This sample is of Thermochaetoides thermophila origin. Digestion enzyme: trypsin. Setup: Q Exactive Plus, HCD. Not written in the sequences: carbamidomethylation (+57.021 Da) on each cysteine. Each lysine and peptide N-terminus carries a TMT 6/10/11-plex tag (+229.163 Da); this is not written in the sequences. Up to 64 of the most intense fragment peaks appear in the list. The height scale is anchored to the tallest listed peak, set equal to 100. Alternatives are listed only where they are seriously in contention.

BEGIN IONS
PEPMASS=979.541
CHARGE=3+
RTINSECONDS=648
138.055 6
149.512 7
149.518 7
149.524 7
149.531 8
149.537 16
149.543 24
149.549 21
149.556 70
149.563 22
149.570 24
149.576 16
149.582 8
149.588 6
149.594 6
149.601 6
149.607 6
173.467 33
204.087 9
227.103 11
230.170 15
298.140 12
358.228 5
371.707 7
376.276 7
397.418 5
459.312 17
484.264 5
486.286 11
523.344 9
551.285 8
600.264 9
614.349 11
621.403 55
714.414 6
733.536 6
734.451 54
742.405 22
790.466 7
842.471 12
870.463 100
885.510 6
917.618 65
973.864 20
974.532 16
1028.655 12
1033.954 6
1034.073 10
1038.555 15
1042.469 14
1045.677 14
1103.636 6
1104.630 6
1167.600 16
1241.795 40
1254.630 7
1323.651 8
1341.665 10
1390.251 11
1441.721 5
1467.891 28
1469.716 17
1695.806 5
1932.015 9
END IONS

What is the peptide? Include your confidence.
QQQQQPAESSQPEPVQPSKK
Match probability: 99%

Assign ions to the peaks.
[(376.276, "y(1)"), (733.536, "y(2)"), (917.618, "y(4)"), (459.312, "y(4)++"), (1045.677, "y(5)"), (523.344, "y(5)++"), (1241.795, "y(7)"), (621.403, "y(7)++"), (1467.891, "y(9)"), (734.451, "y(9)++"), (885.510, "y(12)++"), (1034.073, "y(15)++"), (358.228, "b(1)"), (486.286, "b(2)"), (614.349, "b(3)"), (742.405, "b(4)"), (870.463, "b(5)"), (1038.555, "b(7)"), (1167.600, "b(8)"), (1254.630, "b(9)"), (1341.665, "b(10)"), (1469.716, "b(11)"), (1695.806, "b(13)"), (1028.655, "y(5)-NH3"), (1323.651, "b(10)-H2O"), (714.414, "a(4)"), (842.471, "a(5)"), (1441.721, "a(11)"), (973.864, "precursor-NH3+++"), (227.103, "int. PE"), (298.140, "int. PAE"), (551.285, "int. PEPVQ"), (600.264, "int. PAESSQ"), (230.170, "intact tag")]

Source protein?
Ubiquitin carboxyl-terminal hydrolase 19 (CTHT_0024060, G0S547, Chaetomium thermophilum), residues 447 to 466.

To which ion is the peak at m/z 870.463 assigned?
m/z 870.463 represents b(5), namely the first 5 residues (QQQQQ), charge 1+.